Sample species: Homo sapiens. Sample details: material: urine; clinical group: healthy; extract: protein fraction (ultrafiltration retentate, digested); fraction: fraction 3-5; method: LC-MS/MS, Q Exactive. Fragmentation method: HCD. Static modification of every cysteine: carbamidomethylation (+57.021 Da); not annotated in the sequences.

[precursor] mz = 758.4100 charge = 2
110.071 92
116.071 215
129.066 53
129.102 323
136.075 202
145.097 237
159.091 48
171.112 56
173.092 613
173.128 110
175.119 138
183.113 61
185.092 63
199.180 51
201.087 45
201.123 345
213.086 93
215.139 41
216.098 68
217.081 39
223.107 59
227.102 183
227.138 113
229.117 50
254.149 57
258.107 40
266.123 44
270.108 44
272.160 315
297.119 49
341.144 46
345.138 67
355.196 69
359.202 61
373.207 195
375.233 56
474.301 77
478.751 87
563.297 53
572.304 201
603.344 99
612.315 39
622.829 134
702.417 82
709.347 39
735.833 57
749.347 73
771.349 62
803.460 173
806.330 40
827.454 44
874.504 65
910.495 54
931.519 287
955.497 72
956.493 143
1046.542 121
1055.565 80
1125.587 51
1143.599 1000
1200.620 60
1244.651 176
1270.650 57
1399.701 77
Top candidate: TAVTPDGATVEVTVR - 0.90
Modifications: none; Theoretical neutral mass: 1514.7940 Da; Neutral mass: 1514.805 Da
Peak assignments: 1143.599 -> y(11) | 173.092 -> b(2) | 201.123 -> int. VT | 272.160 -> b(3) | 931.519 -> y(9) | 145.097 -> a(2) | 572.304 -> y(11)++ | 373.207 -> b(4) | 1244.651 -> y(12) | 803.460 -> y(7) | 175.119 -> y(1) | 622.829 -> y(12)++ | 1046.542 -> y(10) | 173.128 -> int. VT-CO | 603.344 -> y(5) | 213.086 -> int. PD | 702.417 -> y(6) | 474.301 -> y(4) | 355.196 -> b(4)-H2O | 345.138 -> int. DGAT | 874.504 -> y(8) | 185.092 -> int. PD-CO | 183.113 -> int. VT-H2O | 254.149 -> b(3)-H2O | 171.112 -> int. AV | 375.233 -> y(3) | 563.297 -> y(11)-H2O++ | 129.066 -> int. GA | 1125.587 -> y(11)-H2O | 229.117 -> int. VE | 341.144 -> int. PDGA | 270.108 -> int. PDG